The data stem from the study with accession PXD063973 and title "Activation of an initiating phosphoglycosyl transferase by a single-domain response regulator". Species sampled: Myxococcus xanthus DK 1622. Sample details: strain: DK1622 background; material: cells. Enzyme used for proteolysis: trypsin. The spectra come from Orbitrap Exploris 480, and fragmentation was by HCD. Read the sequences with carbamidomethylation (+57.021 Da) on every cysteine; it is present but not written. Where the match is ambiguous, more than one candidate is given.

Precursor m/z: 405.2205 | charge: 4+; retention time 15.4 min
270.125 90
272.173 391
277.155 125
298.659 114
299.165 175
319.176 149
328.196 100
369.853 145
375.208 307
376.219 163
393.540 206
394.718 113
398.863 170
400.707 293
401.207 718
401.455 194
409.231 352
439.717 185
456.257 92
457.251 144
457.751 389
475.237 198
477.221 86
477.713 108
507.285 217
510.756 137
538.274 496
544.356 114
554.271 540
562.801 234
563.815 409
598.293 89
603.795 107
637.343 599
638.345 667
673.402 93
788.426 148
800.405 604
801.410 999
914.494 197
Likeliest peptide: SFEKPAAVDEGLRAK [probable, 90%]
Mods: none | Calculated monoisotopic mass: 1616.8522 Da | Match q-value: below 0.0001 | From protein: Polyribonucleotide nucleotidyltransferase (pnp, Q1DAM1) | Location: 228-242 | Precursor neutral mass: 1616.853 Da | Residues whose order the peaks leave open: S1-K4, P5-V8, G11-K15
Fragment matches:
mz,ion
544.356,y5+
673.402,y6+
788.426,y7+
394.718,y7++
563.815,y11++
376.219,y11+++
328.196,y6-H2O++
Probably co-isolated: AQVLYVEHPR (3+), giving y2+ 272.173, y3+ 409.231, y4+ 538.274, y5+ 637.343, y6+ 800.405